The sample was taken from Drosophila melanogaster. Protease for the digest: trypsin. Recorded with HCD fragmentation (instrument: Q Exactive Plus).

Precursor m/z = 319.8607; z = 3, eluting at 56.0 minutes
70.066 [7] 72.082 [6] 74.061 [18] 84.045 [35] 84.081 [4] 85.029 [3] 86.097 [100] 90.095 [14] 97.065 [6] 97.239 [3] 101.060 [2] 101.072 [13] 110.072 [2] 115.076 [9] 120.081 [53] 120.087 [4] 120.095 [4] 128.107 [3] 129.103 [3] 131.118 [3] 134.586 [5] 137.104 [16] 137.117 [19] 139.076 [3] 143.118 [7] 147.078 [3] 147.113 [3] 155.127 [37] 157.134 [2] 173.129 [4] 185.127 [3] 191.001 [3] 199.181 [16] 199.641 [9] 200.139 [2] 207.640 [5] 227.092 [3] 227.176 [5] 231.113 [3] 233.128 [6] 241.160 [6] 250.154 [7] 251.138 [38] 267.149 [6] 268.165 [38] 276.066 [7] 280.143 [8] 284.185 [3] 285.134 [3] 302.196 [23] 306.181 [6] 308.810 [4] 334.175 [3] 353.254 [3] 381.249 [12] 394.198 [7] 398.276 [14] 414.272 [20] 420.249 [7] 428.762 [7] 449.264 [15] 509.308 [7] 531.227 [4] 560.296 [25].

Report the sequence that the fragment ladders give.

Taking the precursor at m/z 319.8607 with its charge of 3+, we get a neutral mass of 956.560 Da.

y-ion series, C-terminus onward, starting at 19.018 (water plus a proton):
y1 155.127: +136.109 = K(+8.01)
y2 302.196: +147.069 = F
y3 449.264: +147.068 = F
Delta (MH+ - last y): 508.30 = a gap, not read here

b series (read from the N-terminus; start 1.007, a proton):
b? 268.165: +267.158 = a gap, not read here
b? 381.249: +113.084 = L/I
b? 509.308: +128.059 = Q
From: last b ion; to: whole peptide (MH+ - H2O); difference: 430.25 = a gap, not read here

So far the sequence reads [gap 267.158]LQFFK[Label:13C(6)15N(2)], with masses in place of the unread parts. Mass does not tell L from I, so L stands for either.

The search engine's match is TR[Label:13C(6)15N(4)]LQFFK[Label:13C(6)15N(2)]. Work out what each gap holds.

- TR[Label:13C(6)15N(4)]: calculated 267.157, observed 267.158
Its calculated mass is 956.556 Da, and the precursor gives 956.560.

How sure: 0.99
Peak labels:
- 155.127: y1
- 302.196: y2
- 449.264: y3
- 428.762: y6²⁺
- 268.165: b2
- 134.586: b2²⁺
- 381.249: b3
- 509.308: b4
- 137.117: y1-H2O
- 284.185: y2-H2O
- 560.296: y4-NH3
- 420.249: y6-NH3²⁺
- 250.154: b2-H2O
- 251.138: b2-NH3
- 74.061: a1
- 353.254: a3
- 84.045: imm(Q-NH3)
- 86.097: imm(L/I)
- 101.072: imm(Q)
- 120.081: imm(F)